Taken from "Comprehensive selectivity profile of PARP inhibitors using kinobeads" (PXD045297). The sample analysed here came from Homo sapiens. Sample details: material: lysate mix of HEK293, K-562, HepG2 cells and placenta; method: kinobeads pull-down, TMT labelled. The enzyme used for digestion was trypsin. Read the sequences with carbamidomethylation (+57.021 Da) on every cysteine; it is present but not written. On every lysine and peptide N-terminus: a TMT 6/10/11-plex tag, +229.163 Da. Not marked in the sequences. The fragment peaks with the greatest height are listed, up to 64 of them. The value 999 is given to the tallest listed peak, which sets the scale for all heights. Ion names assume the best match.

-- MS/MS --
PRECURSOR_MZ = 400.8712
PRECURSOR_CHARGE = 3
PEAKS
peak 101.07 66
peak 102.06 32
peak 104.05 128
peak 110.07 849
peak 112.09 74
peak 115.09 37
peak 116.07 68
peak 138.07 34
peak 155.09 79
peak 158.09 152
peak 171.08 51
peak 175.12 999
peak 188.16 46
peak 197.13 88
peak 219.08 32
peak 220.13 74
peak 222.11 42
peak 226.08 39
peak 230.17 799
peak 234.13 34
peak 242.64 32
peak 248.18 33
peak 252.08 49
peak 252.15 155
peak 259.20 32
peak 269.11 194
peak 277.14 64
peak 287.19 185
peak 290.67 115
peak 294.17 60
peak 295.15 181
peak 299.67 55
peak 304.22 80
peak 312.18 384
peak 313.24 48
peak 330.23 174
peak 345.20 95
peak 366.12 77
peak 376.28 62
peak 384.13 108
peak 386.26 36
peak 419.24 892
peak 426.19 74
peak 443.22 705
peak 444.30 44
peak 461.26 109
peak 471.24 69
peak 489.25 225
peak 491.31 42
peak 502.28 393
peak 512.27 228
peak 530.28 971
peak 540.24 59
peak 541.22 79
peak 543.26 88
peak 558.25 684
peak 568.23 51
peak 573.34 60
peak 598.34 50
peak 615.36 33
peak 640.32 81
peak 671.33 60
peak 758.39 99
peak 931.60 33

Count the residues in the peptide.
8 residues in total.

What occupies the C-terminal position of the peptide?
Arginine, R.

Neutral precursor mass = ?
The neutral mass is 1199.592 Da, from (m/z − 1.00728) × 3.

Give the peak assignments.
101.07 -> imm(Q); 104.05 -> imm(M); 110.07 -> imm(H); 112.09 -> imm(R-NH3); 158.09 -> y1-NH3; 175.12 -> y1; 222.11 -> y3²⁺; 230.17 -> intact tag; 259.20 -> a1; 269.11 -> int. MH; 287.19 -> b1; 294.17 -> y2-H2O; 295.15 -> y2-NH3; 312.18 -> y2; 384.13 -> int. DMH; 426.19 -> y3-NH3; 443.22 -> y3; 502.28 -> a3; 512.27 -> b3-H2O; 530.28 -> b3; 540.24 -> y4-H2O; 541.22 -> y4-NH3; 558.25 -> y4; 671.33 -> y5; 758.39 -> b5

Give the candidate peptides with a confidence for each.
GDQIDMHR - 99%

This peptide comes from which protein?
Isochorismatase domain-containing protein 1 (ISOC1, Q96CN7), residues 59 to 66.

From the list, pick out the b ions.
b1, b3 and b5.

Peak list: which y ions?
y1, y2, y3, y4 and y5.